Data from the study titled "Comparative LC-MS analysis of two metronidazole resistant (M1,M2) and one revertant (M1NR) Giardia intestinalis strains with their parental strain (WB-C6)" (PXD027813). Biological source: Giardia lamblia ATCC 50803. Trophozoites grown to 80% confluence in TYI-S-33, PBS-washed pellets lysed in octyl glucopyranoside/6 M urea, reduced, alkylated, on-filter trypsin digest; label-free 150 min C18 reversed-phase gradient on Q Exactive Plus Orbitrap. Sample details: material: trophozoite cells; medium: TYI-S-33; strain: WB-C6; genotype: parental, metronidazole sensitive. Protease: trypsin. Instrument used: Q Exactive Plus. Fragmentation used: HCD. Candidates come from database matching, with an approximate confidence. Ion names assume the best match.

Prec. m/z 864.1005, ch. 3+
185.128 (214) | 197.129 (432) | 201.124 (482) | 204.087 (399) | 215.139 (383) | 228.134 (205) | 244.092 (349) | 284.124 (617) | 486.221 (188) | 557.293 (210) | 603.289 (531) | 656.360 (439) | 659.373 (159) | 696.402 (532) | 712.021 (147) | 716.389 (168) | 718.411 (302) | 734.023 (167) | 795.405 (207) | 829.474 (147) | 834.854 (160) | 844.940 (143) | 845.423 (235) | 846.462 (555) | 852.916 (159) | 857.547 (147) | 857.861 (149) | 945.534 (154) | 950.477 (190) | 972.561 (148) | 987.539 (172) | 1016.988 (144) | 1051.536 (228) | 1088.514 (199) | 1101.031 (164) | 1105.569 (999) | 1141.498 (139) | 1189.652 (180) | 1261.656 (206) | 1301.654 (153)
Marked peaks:
m/z 201.124: b2
m/z 244.092: int(DGA)
m/z 557.293: b6
m/z 656.360: b7
m/z 718.411: y6
m/z 846.462: y7
m/z 945.534: y8
m/z 1105.569: y9
m/z 1261.656: y11
Proposed peptide: VTDGALVVVDC(cam)AEGVC(cam)VQTETVLR (confidence 90%)
Modified residues: carbamidomethylation on C11 and carbamidomethylation on C16; Molecular formula: C108H184N30O39S2; Explained intensity: 34%; Bond coverage: 8 of 23; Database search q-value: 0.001; Source protein: Elongation factor 2 (GL50803_0017570, A8BU59); Protein's organism: Giardia intestinalis; Measured neutral mass: 2589.280 Da; Residues whose order the peaks leave open: V1-T2, D3-L6, V8-E13, G14-V15, T19-R24